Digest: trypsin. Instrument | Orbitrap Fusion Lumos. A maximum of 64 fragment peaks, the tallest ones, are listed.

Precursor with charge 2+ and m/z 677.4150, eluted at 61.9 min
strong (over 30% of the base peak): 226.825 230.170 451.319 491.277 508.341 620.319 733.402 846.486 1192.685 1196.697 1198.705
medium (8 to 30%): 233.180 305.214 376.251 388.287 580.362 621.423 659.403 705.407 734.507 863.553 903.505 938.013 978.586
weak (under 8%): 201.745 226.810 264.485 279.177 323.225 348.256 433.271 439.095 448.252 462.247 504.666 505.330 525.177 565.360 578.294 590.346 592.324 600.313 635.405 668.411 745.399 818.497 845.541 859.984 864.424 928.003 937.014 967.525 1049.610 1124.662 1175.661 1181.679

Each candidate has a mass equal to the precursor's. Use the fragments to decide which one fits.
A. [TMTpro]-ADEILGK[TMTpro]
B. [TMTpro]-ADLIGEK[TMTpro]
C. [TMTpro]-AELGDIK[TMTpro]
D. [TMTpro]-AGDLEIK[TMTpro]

The answer is A. For the b and y ions, the match counts are 12 for A, 7 for B, 4 for C and 5 for D.

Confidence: 90%
Alternative assignments: [TMTpro]-ADELLGK[TMTpro] (prob. 5%)
Fragment annotation (first sequence): 451.319 y1; 733.402 b4; 620.319 b3; 846.486 b5; 508.341 y2; 491.277 b2; 621.423 y3; 305.214 tag ion; 376.251 b1; 978.586 y6; 863.553 y5; 734.507 y4; 705.407 a4; 903.505 b6; 668.411 prec-H2O^2; 348.256 a1; 592.324 a3; 845.541 y5-H2O; 818.497 a5